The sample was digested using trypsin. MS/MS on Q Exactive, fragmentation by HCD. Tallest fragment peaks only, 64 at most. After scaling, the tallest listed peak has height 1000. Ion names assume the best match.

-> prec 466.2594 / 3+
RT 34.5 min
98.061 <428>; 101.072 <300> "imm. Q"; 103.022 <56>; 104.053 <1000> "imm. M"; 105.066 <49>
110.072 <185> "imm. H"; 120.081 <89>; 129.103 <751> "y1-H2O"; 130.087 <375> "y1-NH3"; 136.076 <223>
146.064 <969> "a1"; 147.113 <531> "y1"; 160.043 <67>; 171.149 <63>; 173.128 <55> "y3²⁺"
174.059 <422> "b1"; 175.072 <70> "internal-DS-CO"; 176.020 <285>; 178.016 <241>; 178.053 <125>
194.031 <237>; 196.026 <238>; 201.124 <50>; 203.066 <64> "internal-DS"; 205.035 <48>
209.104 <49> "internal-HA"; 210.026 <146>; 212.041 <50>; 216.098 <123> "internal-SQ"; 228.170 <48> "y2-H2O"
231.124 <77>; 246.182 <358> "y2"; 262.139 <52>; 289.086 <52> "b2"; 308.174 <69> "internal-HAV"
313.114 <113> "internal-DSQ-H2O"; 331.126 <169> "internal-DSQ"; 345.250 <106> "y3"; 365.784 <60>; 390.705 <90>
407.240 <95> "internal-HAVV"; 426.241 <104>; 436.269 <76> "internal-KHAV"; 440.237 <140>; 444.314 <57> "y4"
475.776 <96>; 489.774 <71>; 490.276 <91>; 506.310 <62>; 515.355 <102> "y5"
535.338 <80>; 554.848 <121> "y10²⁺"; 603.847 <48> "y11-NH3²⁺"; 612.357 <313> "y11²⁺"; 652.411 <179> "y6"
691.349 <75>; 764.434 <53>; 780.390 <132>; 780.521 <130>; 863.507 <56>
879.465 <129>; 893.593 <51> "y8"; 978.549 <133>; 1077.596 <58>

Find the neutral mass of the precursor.
The calculation (m/z − 1.00728) × 3 returns 1395.756 Da.

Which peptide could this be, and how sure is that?
(ac)-MDSQIKHAVVVK
Est. probability: 0.99
Not ruled out: none

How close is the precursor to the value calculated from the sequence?
The deviation from the calculated m/z of 466.2588 is +1.4 ppm.

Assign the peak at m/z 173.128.
m/z: 173.128 | Ion: y3²⁺ | Description: the last 3 residues (VVK), charge 2+

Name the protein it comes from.
Small ribosomal subunit protein eS28z/eS28y (RPS28A, Q9SR73), residues 1 to 12 (shared; other genes: 5).

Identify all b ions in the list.
b1 and b2.